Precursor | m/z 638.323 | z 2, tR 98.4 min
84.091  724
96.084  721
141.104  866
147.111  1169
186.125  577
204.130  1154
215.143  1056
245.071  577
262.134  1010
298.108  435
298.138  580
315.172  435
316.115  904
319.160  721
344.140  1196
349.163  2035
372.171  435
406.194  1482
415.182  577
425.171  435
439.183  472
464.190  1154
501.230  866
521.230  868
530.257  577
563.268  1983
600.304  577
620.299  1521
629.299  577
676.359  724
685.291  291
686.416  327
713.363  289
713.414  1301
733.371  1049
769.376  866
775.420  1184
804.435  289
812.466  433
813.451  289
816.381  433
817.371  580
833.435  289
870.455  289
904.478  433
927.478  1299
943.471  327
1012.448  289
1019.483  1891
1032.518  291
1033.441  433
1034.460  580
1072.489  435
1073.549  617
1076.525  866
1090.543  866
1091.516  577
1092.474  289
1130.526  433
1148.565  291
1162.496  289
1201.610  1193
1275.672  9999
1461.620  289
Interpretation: (+57.02)-KADEVIVDSDK [50%]; K(+57.02)ADEVIVDSDK [35%]
Precursor neutral mass: 1274.631 Da
Fragment ions under the best match: 147.111 [y1] | 464.190 [y4] | 563.268 [y5] | 676.359 [y6] | 775.420 [y7] | 904.478 [y8] | 1019.483 [y9] | 1090.543 [y10] | 186.125 [b1] | 501.230 [b4] | 600.304 [b5] | 812.466 [b7] | 927.478 [b8] | 316.115 [int ADE] | 415.182 [int ADEV]

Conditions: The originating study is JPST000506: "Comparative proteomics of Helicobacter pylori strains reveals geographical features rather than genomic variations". Recorded for this sample: organism: Helicobacter pylori. Digestion protease: trypsin.